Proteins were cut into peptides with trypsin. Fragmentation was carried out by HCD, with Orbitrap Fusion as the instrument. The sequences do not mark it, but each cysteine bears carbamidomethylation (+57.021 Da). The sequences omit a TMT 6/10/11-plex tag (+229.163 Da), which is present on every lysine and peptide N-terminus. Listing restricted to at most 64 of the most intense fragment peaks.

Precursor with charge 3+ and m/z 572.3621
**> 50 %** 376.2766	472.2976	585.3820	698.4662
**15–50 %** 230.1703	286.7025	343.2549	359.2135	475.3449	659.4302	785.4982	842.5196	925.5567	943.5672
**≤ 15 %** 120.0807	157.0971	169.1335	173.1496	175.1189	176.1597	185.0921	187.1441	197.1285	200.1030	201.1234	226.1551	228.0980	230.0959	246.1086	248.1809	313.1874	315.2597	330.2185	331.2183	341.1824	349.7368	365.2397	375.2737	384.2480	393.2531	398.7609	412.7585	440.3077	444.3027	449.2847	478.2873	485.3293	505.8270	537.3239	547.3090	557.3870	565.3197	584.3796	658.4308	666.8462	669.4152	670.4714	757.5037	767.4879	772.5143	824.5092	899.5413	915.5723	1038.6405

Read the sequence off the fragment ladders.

The precursor at m/z 572.3621, charge 3+, has a neutral mass of 1714.064 Da.

y series, read from the C-terminus, starting from water plus a proton (19.018):
y1 376.2766: +357.2588 = K(+229.16)
y2 475.3449: +99.0683 = V
y4 659.4302: +184.0853 = tentatively P + S, order unknown
y5 772.5143: +113.0841 = L/I
The gap from the last y ion to the whole peptide (MH+) is 942.56, which corresponds to an unread stretch

b-ion ladder, read starting at the N-terminus, from a single proton (1.007):
b1 359.2135: +358.2062 = E with the terminal +229.16
b2 472.2976: +113.0841 = L/I
b3 585.3820: +113.0844 = L/I
b4 698.4662: +113.0842 = L/I
b5 785.4982: +87.0320 = S
b6 842.5196: +57.0214 = G
b7 943.5672: +101.0476 = T

That gives ELLLSGTL(184.0853 Da)VK; these steps do not settle the rest. Leu and Ile weigh the same, so both are written L.

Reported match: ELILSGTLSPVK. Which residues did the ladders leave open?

184.0853 = SP (calculated 184.085)
The whole peptide comes to 1714.065 Da, against 1714.064 measured.

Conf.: 99%
Interpreted peaks: 157.0971 is int. SP-CO | 169.1335 is int. PV-CO | 185.0921 is int. SP | 197.1285 is int. PV | 201.1234 is int. LS | 228.0980 is int. SGT-H2O | 230.1703 is intact tag | 246.1086 is int. SGT | 286.7025 is y3²⁺ | 330.2185 is y4²⁺ | 331.2183 is a1 | 359.2135 is b1 | 376.2766 is y1 | 444.3027 is a2 | 472.2976 is b2 | 475.3449 is y2 | 557.3870 is a3 | 585.3820 is b3 | 659.4302 is y4 | 670.4714 is a4 | 698.4662 is b4 | 757.5037 is a5 | 767.4879 is b5-H2O | 772.5143 is y5 | 785.4982 is b5 | 824.5092 is b6-H2O | 842.5196 is b6 | 915.5723 is a7 | 925.5567 is b7-H2O | 943.5672 is b7 | 1038.6405 is b8-H2O